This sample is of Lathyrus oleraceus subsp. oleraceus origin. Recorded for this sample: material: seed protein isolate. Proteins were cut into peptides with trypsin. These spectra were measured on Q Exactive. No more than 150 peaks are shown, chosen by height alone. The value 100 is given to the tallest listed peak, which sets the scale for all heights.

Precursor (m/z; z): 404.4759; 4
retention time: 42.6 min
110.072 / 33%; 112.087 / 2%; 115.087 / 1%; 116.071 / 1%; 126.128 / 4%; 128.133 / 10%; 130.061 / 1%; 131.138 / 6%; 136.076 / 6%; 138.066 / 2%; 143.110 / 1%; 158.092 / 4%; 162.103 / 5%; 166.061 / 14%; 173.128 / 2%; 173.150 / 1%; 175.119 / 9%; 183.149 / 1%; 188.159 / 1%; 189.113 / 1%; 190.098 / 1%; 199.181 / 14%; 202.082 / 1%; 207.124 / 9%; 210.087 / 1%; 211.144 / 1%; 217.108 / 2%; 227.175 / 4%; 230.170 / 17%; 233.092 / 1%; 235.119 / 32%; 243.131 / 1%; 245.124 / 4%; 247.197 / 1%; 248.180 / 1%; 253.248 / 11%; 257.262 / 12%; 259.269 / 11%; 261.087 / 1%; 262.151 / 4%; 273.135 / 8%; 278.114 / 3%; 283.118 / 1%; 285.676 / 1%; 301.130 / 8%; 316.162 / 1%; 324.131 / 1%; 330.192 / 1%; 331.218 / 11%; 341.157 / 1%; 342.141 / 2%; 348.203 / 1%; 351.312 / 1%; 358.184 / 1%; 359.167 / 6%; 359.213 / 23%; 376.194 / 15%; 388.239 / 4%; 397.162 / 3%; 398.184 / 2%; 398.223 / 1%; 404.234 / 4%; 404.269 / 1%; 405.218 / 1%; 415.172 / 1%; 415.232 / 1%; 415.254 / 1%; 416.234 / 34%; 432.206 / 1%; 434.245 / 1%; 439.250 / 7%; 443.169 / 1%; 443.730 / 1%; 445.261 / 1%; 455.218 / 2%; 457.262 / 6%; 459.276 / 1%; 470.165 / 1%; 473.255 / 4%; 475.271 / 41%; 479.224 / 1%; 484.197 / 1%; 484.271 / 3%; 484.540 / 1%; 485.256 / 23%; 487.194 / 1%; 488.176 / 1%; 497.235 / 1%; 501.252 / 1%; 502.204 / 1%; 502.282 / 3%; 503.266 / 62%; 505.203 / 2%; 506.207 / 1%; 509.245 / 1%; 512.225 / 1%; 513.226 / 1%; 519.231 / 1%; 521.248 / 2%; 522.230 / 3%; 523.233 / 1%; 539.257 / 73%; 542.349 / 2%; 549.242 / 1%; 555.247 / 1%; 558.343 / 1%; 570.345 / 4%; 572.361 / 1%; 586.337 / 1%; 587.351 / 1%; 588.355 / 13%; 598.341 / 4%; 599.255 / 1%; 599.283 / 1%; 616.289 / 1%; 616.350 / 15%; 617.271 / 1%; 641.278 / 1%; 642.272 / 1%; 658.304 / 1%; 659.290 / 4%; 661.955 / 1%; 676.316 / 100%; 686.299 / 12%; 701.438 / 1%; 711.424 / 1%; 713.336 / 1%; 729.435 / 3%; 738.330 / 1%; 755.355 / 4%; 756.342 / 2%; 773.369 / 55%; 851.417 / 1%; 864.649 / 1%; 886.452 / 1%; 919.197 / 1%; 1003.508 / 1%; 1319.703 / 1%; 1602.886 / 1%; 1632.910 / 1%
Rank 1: (tmt)-EGSLLLPHYNSR
Estimated confidence: uncertain
Next best: (tmt)-EGSILLPHYNSR, uncertain
Ions assigned (first sequence):
676.316,y5
539.257,y4
503.266,b3
773.369,y6
475.271,a3
416.234,b2
110.072,imm. H
235.119,int(PH)
485.256,b3-H2O
359.213,b1
230.170,intact tag
376.194,y3
616.350,b4
199.181,int(LL-CO)
588.355,a4
331.218,a1
128.133,reporter ion
175.119,y1
207.124,int(PH-CO)
273.135,int(HY-CO)
301.130,int(HY)
136.076,imm. Y
131.138,reporter ion
359.167,y3-NH3
388.239,a2
598.341,b4-H2O
245.124,y2-NH3
262.151,y2
227.175,int(LL)
126.128,reporter ion
659.290,y5-NH3
158.092,y1-NH3
755.355,y6-H2O
522.230,y4-NH3
278.114,int(YN)
729.435,b5
756.342,y6-NH3
398.184,int(PHY)
112.087,imm. R-NH3
521.248,y4-H2O
183.149,int(LP-CO)
398.223,b2-H2O
202.082,int(NS)
211.144,int(LP)
358.184,y3-H2O
502.204,int(HYNS)
415.172,int(HYN)
658.304,y5-H2O
348.203,int(LPH)
701.438,a5
512.225,int(PHYN)
443.730,y7²⁺
711.424,b5-H2O
599.255,int(PHYNS)
886.452,y7
513.226,int(PHYN) M+1
523.233,y4-NH3 M+1